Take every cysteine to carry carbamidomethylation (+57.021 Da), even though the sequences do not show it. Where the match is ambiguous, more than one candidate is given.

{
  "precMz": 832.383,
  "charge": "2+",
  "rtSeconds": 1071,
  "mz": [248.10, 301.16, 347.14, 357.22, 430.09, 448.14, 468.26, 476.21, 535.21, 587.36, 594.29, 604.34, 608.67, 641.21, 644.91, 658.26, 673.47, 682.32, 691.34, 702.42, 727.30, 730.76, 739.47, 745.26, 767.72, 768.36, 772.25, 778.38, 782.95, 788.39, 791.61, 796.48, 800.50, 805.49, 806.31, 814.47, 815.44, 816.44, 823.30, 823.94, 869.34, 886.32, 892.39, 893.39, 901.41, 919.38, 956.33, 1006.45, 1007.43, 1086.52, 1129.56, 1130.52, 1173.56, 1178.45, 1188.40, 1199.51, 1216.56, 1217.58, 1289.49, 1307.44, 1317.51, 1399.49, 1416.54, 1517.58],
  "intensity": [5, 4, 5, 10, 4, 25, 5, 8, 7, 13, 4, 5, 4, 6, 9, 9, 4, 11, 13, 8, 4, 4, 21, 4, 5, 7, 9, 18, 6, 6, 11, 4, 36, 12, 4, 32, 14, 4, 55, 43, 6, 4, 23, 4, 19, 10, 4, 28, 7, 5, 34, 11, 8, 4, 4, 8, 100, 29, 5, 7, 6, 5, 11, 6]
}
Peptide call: DSNMPLNNSSQEVTK
Chance of being right: 99%
Calculated monoisotopic mass: 1662.7519 Da; Backbone bonds with an ion: 10 of 14; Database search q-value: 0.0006; Neutral mass: 1662.751 Da; Specificity: one end was not made by the enzyme
Ion assignments: 248.10 (y2), 347.14 (y3), 430.09 (b4-18), 448.14 (b4), 476.21 (y4), 587.36 (y5-17), 604.34 (y5), 641.21 (b6-17), 658.26 (b6), 673.47 (y6-18), 691.34 (y6), 772.25 (b7), 778.38 (y7), 823.30 (prec-18^2), 869.34 (b8-17), 886.32 (b8), 892.39 (y8), 893.39 (y8 isotope), 956.33 (b9-17), 1006.45 (y9), 1007.43 (y9 isotope), 1188.40 (b11), 1199.51 (y11-17), 1216.56 (y11), 1217.58 (y11 isotope), 1289.49 (a12), 1317.51 (b12), 1399.49 (b13-17), 1416.54 (b13), 1517.58 (b14)

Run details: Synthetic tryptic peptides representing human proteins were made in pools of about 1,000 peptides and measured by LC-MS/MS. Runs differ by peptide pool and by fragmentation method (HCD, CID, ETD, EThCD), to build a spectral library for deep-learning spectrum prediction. Conditions of this sample: run type: standard; material: synthetic tryptic peptide pool. The peptide ions were fragmented by CID; the mass spectrometer was Orbitrap Fusion ETD. MS2 resolution: low (0.5 m/z tolerance). The sample consists of synthetic peptides.